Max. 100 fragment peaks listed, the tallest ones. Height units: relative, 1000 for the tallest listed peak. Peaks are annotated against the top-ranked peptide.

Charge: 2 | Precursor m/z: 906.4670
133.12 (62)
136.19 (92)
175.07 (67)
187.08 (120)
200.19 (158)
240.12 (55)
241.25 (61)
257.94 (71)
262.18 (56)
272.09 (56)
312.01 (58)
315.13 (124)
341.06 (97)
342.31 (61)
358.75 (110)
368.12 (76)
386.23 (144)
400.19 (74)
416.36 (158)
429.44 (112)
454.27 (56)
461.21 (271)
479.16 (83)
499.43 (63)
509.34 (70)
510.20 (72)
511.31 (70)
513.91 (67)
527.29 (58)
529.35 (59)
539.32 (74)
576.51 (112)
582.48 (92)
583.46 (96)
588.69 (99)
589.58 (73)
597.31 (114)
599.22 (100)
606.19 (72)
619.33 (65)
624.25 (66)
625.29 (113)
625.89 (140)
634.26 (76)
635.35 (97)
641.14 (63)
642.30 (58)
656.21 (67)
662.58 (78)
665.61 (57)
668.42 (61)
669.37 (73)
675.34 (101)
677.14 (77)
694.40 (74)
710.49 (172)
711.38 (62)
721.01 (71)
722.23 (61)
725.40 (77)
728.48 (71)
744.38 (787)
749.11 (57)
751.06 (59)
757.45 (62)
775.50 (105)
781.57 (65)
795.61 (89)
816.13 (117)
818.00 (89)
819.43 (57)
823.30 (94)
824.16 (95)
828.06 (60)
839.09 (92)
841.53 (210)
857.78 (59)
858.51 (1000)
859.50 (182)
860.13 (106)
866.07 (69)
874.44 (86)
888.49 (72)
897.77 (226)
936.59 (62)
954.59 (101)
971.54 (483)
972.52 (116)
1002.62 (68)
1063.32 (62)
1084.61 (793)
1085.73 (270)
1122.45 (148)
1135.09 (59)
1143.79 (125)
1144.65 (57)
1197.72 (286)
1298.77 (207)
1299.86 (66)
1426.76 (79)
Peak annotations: 175.07 -> y1 +R | 262.18 -> y2 +S | 461.21 -> y4 +AQ | 576.51 -> y5 +D | 744.38 -> y7 +PA | 858.51 -> y8 +N | 971.54 -> y9 +I | 1084.61 -> y10 +L | 1197.72 -> y11 +I | 1298.77 -> y12 +T | 1426.76 -> y13 +Q | 200.19 -> b2 +AQ | 386.23 -> b4 +GE | 728.48 -> b7 +QTI | 841.53 -> b8 +L | 954.59 -> b9 +I | 240.12 -> b3-NH3 | 368.12 -> b4-H2O | 597.31 -> b6-H2O | 710.49 -> b7-H2O | 936.59 -> b9-H2O | 897.77 -> prec-H2O^2+ | 859.50 -> y8 M+1 | 972.52 -> y9 M+1 | 1085.73 -> y10 M+1 | 1299.86 -> y12 M+1
Candidates, best first:
  AQGEQTILINPADAQSR 99%
Modified residues: none; Chemical formula: C75H126N24O28; Calculated mass: 1810.9173 Da; Precursor error: +1.2 ppm; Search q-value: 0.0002; Residues the ladder does not order: A1-Q2, G3-E4, P11-A12, A14-Q15

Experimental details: The sample under study is from Methylorubrum extorquens PA1. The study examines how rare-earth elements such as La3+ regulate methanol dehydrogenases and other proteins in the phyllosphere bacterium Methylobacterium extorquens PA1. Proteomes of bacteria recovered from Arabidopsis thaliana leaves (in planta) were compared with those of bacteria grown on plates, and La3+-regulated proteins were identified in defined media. Proteins were cut into peptides with trypsin. Instrument: Orbitrap Fusion, HCD. Low-resolution MS/MS; allow 0.5 m/z on fragment masses.